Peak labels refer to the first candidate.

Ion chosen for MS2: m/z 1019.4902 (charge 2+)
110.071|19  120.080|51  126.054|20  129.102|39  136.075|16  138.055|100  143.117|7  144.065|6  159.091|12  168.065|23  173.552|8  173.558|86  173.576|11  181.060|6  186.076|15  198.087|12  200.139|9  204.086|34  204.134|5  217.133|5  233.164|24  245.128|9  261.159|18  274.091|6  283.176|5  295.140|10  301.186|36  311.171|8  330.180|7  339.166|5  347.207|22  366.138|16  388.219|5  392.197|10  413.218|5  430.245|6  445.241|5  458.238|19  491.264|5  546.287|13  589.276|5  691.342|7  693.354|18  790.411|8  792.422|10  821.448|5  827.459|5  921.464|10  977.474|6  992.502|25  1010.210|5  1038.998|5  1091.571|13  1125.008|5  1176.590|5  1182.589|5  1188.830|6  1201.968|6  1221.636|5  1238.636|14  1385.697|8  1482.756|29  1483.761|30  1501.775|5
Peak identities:
204.134: y2
301.186: y3
388.219: y4
445.241: y5
546.287: y6
693.354: y7
792.422: y8
921.464: y9
992.502: y10
1091.571: y11
1238.636: y12
1385.697: y13
1482.756: y14
261.159: b2
129.102: y1-H2O
283.176: y3-H2O
330.180: b3-H3PO4
458.238: b4-H3PO4
233.164: a2
392.197: internal PFF
491.264: internal PFFV
691.342: internal PFFVAE
120.080: imm F
1483.761: y14 13C
Matches:
#1 FLS(+79.97)QPFFVAEVFTGSPGK: firm
Molecular formula: C95H137N20O28P; Mass error: +0.5 ppm; Explained intensity: 43%; Neutral mass: 2036.966 Da

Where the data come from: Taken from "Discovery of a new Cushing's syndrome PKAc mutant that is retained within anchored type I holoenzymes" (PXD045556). The study's record names Escherichia coli and Homo sapiens. Sample conditions: material: purified recombinant PKA catalytic subunit; genotype: PKAc W196G; method: nano-LC C18, Orbitrap Fusion, HCD DDA.